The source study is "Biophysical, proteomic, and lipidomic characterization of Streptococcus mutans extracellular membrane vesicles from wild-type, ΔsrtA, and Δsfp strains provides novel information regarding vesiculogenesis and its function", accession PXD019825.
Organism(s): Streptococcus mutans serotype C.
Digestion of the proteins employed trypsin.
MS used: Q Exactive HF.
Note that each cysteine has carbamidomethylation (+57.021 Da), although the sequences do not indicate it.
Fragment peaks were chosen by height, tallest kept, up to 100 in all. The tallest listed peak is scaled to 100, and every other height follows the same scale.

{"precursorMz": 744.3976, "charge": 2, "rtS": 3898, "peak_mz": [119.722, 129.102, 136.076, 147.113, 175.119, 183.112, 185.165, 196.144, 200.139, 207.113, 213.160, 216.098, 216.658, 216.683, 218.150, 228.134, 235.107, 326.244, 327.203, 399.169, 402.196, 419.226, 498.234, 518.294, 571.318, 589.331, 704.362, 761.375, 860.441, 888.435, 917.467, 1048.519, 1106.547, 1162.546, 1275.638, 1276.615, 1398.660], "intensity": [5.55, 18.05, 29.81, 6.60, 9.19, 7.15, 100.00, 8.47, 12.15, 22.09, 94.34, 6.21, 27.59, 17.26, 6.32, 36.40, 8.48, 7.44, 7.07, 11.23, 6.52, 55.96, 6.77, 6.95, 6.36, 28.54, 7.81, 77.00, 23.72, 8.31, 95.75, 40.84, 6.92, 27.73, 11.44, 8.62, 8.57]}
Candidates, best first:
- IVLNMGVGDAVSNAK, 99%
Modified residues: none | Formula: C63H110N18O21S | Explained intensity: 77% | Backbone bonds with an ion: 12 of 14 | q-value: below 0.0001 | Source protein: Large ribosomal subunit protein uL5 (rplE, Q8DS25) | Protein positions: 35-49 | Species: Streptococcus mutans | Precursor neutral mass: 1486.781 Da | Order taken from the database: I1-V2, S12-N13
Annotation: {"129.102": "y1-H2O+", "147.113": "y1+", "185.165": "a2+", "200.139": "y2-H2O+", "213.160": "b2+", "218.150": "y2+", "228.134": "int LN", "326.244": "b3+", "327.203": "int VLN", "402.196": "y4-NH3+", "419.226": "y4+", "518.294": "y5+", "589.331": "y6+", "704.362": "y7+", "761.375": "y8+", "860.441": "y9+", "917.467": "y10+", "1048.519": "y11+", "1162.546": "y12+", "1275.638": "y13+"}